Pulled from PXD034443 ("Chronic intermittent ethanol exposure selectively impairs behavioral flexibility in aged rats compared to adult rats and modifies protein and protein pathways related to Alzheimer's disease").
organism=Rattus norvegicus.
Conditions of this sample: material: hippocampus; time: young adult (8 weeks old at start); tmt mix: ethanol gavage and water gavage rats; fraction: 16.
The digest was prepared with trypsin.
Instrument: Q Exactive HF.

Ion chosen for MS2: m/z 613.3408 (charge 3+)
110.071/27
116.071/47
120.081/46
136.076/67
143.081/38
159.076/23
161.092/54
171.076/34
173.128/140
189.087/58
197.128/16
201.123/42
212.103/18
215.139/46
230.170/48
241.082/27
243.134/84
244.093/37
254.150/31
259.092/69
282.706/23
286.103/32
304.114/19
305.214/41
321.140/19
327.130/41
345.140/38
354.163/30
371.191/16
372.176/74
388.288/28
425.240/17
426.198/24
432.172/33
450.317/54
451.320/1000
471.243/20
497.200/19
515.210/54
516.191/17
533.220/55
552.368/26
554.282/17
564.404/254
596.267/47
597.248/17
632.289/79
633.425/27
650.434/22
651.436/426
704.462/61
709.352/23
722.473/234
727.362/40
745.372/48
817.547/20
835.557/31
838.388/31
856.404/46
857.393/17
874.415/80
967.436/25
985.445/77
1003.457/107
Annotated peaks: 451.320 y1+ +K(+304.21), 564.404 y2+ +I, 282.706 y2++, 651.436 y3+ +S, 722.473 y4+ +A, 835.557 y5+ +L, 189.087 b2+ +ST, 304.114 b3+ +D, 432.172 b4+ +Q, 533.220 b5+ +T, 632.289 b6+ +V, 745.372 b7+ +L, 874.415 b8+ +E, 1003.457 b9+ +E, 633.425 y3-H2O+, 704.462 y4-H2O+, 817.547 y5-H2O+, 171.076 b2-H2O+, 286.103 b3-H2O+, 515.210 b5-H2O+, 516.191 b5-NH3+, 727.362 b7-H2O+, 856.404 b8-H2O+, 857.393 b8-NH3+, 985.445 b9-H2O+, 161.092 a2+, 159.076 internal AS, 173.128 internal TV-CO, 201.123 internal TV, 215.139 internal LE-CO, 241.082 internal EE-H2O, 243.134 internal LE, 244.093 internal DQ, 259.092 internal EE, 327.130 internal TDQ-H2O, 345.140 internal TDQ, 354.163 internal LEE-H2O, 372.176 internal LEE, 471.243 internal VLEE, 305.214 cleaved tag
Best match: STDQTVLEELASIK(+304.21)
Confidence: confident, 99%
Mods: a TMTpro tag on K14; Elemental formula: C73[13C]7H137N17[15N]2O29; Theoretical neutral mass: 1837.0005 Da; Mass error: +0.0 ppm; Intensity explained: 83%; Bond coverage: 12 of 13; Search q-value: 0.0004; Measured neutral mass: 1837.001 Da